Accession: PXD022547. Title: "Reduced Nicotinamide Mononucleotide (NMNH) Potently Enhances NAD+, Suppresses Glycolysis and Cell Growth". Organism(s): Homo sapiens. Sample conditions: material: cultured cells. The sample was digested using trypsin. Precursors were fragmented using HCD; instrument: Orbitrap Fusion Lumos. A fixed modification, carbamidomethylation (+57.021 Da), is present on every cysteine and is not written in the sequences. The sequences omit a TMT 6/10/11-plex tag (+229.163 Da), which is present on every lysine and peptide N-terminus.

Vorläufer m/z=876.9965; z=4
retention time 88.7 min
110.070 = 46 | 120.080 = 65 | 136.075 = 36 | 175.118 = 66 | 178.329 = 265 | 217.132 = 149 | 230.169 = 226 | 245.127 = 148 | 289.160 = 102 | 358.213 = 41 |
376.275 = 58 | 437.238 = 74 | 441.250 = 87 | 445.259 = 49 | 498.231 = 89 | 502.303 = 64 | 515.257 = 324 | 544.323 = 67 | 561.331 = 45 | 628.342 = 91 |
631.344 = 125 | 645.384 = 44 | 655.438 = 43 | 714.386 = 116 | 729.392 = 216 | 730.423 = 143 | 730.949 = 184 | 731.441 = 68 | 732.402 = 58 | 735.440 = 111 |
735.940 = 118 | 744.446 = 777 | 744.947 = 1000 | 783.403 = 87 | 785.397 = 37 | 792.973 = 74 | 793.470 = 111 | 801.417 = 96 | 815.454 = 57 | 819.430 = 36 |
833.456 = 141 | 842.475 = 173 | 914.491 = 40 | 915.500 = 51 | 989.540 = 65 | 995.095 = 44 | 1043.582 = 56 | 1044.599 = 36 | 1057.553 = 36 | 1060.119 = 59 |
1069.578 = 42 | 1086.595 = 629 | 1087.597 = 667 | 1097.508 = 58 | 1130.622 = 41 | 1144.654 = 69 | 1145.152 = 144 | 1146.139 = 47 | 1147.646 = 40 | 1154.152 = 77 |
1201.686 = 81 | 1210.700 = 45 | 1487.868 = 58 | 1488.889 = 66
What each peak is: y1 +R 175.12, y2 +N 289.16, y4 +PE 515.26, y5 +I 628.34, y6 +T 729.39, y7 +L 842.48, y8 +F 989.54, y9 +P 1086.60, y14(2+) 815.45, b2 +SQ 445.26, b3 +V 544.32, b4 +T 645.38, b5 +S 732.40, b6 +T 833.46, b8 +PI 1043.58, b9 +S 1130.62, b10 +K 1487.87, b10(2+) 744.45, b11(2+) +P 792.97, b15(2+) 995.10, y4-17 498.23, y9-17 1069.58, b5-18 714.39, b10-18(2+) 735.44, b10-17(2+) 735.94, b18-18(2+) 1144.65, b18-17(2+) 1145.15, b19-17(2+) 1201.69, internal PF-28 217.13, internal PF 245.13, internal LPF 358.21, internal PPLE 437.24, internal PPPPL 502.30, internal PPPPLE 631.34, internal PISK 655.44, Imm-F 120.08, intact tag 230.17, b10(2+)+i 744.95, b11(2+)+i 793.47, y9+i 1087.60
Likeliest peptide: SQVTSTPISKPPPPLETSLPFLTIPENR [almost certain, 99%]
Modifications: only the fixed ones | Formula: C154[13C]8H264N36[15N]2O47 | Intensity explained: 79% | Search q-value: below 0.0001 | Observed mass: 3503.957 Da | Order not fixed by the main ion series: S1-Q2, P7-I8, E16-L19, P25-E26